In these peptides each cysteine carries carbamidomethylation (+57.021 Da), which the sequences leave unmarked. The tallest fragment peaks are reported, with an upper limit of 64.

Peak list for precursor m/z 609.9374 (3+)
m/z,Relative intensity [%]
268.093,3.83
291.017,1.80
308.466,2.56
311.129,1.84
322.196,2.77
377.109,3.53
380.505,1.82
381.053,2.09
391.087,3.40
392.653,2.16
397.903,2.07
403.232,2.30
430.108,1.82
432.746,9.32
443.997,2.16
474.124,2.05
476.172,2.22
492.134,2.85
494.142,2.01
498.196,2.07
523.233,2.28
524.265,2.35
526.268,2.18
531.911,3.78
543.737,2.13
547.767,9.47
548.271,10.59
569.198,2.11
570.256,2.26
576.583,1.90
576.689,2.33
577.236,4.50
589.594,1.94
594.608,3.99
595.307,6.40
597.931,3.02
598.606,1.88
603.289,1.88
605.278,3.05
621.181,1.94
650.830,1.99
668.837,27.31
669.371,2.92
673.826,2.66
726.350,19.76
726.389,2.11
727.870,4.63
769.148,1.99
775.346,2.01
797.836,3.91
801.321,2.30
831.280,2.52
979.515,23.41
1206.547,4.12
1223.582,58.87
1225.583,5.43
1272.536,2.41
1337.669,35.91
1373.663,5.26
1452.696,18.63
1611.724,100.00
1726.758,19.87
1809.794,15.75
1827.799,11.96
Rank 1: TDCDIEDDRLAAMFR
Chance of being right: 0.99
Close rivals: n/a
Precursor mass error: -1.3 ppm
Explained intensity: 63%
Cleavages seen: 10 of 14
From protein: Acetyl-CoA carboxylase 1 (ACACA, Q13085)
Residues: 1295-1309
Precursor neutral mass: 1826.790 Da
Order taken from the database: R9-L10, A12-R15
Peaks accounted for: 1611.724 [y13] | 1223.582 [y10] | 668.837 [y11 2+] | 979.515 [y8] | 1726.758 [y14] | 726.350 [y12 2+] | 1827.799 [precursor] | 548.271 [y9 2+ isotope] | 547.767 [y9 2+] | 432.746 [y7 2+] | 595.307 [y5] | 1206.547 [y10-NH3] | 377.109 [b3] | 492.134 [b4] | 831.280 [b7-H2O] | 524.265 [y4] | 474.124 [b4-H2O] | 603.289 [y10-H2O 2+]

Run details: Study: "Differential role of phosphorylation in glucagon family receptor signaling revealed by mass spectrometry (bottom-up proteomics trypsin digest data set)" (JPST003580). Sample origin: Homo sapiens. FreeStyle 293-F lysates; anti-FLAG (or streptavidin) enrichment on AssayMap Bravo; reduction, alkylation, trypsin/Lys-C digest; nanoElute C18 80 min gradient on timsTOF Pro, DDA-PASEF and DIA-PASEF; Mascot search and Skyline quantification. Protease used: trypsin.